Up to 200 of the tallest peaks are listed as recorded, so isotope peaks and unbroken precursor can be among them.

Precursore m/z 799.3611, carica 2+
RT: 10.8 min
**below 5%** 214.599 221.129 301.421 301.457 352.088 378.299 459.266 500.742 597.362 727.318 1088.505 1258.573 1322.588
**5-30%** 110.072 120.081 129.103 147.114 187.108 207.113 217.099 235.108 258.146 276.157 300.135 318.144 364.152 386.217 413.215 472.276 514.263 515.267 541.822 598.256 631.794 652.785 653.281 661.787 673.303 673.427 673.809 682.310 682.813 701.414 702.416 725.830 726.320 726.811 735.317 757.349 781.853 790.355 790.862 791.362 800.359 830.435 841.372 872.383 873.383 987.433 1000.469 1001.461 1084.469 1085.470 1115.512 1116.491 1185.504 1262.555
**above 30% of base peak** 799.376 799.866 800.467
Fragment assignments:
110.072 → immonium H
120.081 → immonium F
129.103 → y1-H2O
147.114 → y1
207.113 → a2
217.099 → b2-H2O
235.108 → b2
258.146 → y2-H2O
276.157 → y2
318.144 → b3-H2O
364.152 → internal TFD
413.215 → y3
500.742 → y8^2
514.263 → y4
515.267 → y4 iso1
598.256 → b5
631.794 → y10^2
652.785 → b11-H2O^2
653.281 → b11-NH3^2
661.787 → b11^2
673.303 → y11-H2O^2
673.809 → y11-NH3^2
682.310 → y11^2
682.813 → y11^2 iso1
725.830 → y12^2
726.320 → b12^2
757.349 → y6
790.355 → precursor-H2O^2
790.862 → precursor-H2O^2 iso1
791.362 → precursor-H2O^2 iso2
841.372 → b7
872.383 → y7
873.383 → y7 iso1
1000.469 → y8
1084.469 → b9
1085.470 → b9 iso1
1115.512 → y9
1185.504 → b10
1262.555 → y10
1322.588 → b11
ID: FSTFDKDQDTHEK
Confidence: very strong
Modifications: none
Formula: C69H100N18O26
Precursor mass error: +1.3 ppm
Explained intensity: 53%
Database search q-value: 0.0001
Species: Danio rerio
Precursor neutral mass: 1596.708 Da

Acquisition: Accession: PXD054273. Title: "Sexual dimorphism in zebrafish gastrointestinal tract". The sample was obtained from Danio rerio. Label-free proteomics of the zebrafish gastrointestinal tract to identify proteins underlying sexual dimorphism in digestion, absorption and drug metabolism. Sample conditions: material: gastrointestinal tract. The digest was prepared with trypsin. Fragmentation by HCD; spectra measured on Q Exactive HF.